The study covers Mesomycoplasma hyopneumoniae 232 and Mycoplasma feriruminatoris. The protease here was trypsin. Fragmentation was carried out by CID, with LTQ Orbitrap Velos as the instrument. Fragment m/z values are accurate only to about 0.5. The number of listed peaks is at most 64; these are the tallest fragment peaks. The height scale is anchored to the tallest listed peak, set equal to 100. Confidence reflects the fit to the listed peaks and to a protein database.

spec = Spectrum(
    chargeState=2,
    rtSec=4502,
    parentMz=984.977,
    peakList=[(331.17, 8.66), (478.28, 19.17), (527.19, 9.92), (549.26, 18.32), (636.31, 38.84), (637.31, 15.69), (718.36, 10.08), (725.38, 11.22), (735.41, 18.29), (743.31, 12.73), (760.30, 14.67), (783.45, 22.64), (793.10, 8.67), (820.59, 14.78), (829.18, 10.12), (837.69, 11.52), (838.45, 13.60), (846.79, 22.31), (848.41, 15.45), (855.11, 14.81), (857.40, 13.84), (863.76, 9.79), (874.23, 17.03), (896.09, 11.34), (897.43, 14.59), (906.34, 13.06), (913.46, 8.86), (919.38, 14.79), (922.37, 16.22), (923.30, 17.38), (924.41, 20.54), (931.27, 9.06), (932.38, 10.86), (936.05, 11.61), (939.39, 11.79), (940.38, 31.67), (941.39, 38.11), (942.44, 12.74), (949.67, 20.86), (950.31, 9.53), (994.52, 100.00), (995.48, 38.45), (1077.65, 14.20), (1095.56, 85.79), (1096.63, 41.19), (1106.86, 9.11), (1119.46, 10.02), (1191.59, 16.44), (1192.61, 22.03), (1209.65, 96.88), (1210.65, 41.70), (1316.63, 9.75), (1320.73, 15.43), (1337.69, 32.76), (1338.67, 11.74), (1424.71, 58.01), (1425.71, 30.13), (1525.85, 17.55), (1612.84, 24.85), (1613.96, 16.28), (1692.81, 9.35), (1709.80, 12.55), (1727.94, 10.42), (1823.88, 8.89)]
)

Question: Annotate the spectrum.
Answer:
* 994.52 = y9
* 1209.65 = y11
* 1095.56 = y10
* 1424.71 = y13
* 1210.65 = y11 M+1
* 1096.63 = y10 M+1
* 636.31 = y6
* 995.48 = y9 M+1
* 1337.69 = y12
* 1425.71 = y13 M+1
* 1612.84 = y15
* 783.45 = y7
* 1192.61 = y11-NH3
* 478.28 = y4
* 549.26 = y5
* 1525.85 = y14
* 874.23 = b8
* 1191.59 = y11-H2O
* 1613.96 = y15 M+1
* 637.31 = y6 M+1
* 1320.73 = y12-NH3
* 760.30 = b7
* 897.43 = y8
* 1077.65 = y10-H2O
* 857.40 = b8-NH3
* 743.31 = b7-NH3
* 1709.80 = b16 or y16-NH3
* 1338.67 = y12 M+1
* 527.19 = b5-H2O
* 1316.63 = b12-NH3
* 1692.81 = b16-NH3
* 331.17 = y3

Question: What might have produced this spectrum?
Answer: NQNSTSQNTPNFSAFAIK
Reliability: firm, 99%
Could also be: -